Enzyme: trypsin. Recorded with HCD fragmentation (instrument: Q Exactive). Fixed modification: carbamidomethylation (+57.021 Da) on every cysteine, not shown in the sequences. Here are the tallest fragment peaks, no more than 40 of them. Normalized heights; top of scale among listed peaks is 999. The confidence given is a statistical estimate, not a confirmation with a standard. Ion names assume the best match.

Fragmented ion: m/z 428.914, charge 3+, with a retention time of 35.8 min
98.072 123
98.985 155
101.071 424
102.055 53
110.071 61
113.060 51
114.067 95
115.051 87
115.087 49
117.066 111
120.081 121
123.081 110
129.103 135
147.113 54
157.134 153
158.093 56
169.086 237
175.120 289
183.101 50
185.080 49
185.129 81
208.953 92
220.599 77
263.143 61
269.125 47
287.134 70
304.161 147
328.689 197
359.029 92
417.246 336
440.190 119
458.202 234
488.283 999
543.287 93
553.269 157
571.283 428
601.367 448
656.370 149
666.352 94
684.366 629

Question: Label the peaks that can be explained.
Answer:
a1	102.055
int. IA-CO	157.134
y1-NH3	158.093
y1	175.120
int. IA	185.129
b4-H2O^2	220.599
y2-NH3	287.134
y2	304.161
y3	417.246
b4-H2O	440.190
b4	458.202
y4	488.283
a5	543.287
b5-H2O	553.269
b5	571.283
y5	601.367
a6	656.370
b6-H2O	666.352
b6	684.366

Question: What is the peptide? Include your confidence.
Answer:
1. EGRDILIALER (prob. 99%)

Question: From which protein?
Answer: Pyridine nucleotide-disulfide oxidoreductase (ANACAC_01731, B0MDT8, Anaerostipes caccae), residues 654 to 664.